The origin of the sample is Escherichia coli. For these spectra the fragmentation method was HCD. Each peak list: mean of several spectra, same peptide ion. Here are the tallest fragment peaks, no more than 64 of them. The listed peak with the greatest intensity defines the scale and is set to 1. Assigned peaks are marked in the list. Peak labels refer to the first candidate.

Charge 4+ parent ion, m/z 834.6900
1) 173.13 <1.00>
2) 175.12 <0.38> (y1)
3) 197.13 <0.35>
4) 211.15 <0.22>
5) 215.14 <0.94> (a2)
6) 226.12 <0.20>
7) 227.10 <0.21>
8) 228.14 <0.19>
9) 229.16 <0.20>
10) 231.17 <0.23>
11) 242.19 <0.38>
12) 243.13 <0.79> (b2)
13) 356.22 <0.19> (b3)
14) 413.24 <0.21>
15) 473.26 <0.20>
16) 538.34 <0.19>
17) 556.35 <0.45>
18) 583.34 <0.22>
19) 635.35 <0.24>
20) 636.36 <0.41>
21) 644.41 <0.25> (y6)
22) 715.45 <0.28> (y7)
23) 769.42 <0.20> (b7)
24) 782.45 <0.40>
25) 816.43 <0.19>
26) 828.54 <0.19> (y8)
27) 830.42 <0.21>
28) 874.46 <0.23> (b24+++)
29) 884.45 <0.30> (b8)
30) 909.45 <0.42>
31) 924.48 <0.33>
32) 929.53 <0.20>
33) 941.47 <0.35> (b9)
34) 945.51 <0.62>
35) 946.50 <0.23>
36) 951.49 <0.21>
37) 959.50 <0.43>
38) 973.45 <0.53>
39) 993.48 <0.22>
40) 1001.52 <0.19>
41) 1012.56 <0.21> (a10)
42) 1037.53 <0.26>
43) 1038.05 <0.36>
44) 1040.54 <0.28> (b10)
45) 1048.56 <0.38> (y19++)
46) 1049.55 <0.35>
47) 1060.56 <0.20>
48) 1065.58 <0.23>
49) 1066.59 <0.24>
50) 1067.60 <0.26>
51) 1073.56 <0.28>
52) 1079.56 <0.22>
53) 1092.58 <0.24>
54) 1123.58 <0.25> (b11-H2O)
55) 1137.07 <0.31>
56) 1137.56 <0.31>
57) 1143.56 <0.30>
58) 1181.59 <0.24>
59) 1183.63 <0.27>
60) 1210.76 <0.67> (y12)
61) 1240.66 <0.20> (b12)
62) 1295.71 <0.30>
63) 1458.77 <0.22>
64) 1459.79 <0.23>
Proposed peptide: LELRGEAN(deam)GVTVYDDFAHHPTAILATLAALR
P(correct): 0.90
Modified residues: deamidation on N8; Theoretical neutral mass: 3334.7310 Da; Explained intensity: 30%; Source protein: UDP-N-acetylmuramate--L-alanyl-gamma-D-glutamyl-meso-2,6-diaminoheptandioate ligase (mpl, P37773); Protein positions: 315-345; Taxon: Escherichia coli